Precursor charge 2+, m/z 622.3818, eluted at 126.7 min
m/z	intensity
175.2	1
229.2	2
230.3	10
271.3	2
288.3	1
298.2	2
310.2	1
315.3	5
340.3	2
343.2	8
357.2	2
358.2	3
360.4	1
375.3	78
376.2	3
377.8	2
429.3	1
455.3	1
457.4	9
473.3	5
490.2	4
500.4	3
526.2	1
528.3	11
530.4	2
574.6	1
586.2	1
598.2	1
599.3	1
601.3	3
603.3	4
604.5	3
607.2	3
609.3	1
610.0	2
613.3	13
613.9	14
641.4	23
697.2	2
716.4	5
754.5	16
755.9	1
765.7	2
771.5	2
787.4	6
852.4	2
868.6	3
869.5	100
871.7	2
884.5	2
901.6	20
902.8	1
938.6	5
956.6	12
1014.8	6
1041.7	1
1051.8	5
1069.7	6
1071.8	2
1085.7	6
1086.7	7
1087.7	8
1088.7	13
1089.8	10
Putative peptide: [+229.1629]-LNALIDSLR - very high, 99%
Molecular formula: C52[13C]4H99N14[15N]O16
Matched intensity: 72%
Bond coverage: 8 of 8
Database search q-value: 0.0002
Protein: Uncharacterized protein (PAPYR_8664, A0ABQ8UA89)
Position in protein: 395-403
Residues the ladder does not order: none
Matched peaks:
y3+: 375.3
y4+: 490.2
y5+: 603.3
y6+: 716.4
y7+: 787.4
y8+: 901.6
b1+: 343.2
b2+: 457.4
b3+: 528.3
b4+: 641.4
b5+: 754.5
b6+: 869.5
b7+: 956.6
b8+: 1069.7
y3-H2O+: 357.2
y3-NH3+: 358.2
y4-NH3+: 473.3
b7-H2O+: 938.6
a1+: 315.3
a3+: 500.4
precursor-H2O++: 613.3
y3+ M+1: 376.2
y8+ M+1: 902.8

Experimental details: The material is from Paratrimastix pyriformis. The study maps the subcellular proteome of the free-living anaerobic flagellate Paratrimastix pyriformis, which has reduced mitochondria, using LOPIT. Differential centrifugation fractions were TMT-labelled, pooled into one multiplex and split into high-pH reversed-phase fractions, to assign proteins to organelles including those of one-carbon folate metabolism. The sample: material: cells; tmt channels: differential centrifugation subcellular fractions (LOPIT). The peptides come from proteins digested with trypsin. Note that the data were acquired on Orbitrap Fusion with CID fragmentation. Fragment masses are of low resolution, good to about 0.5 m/z.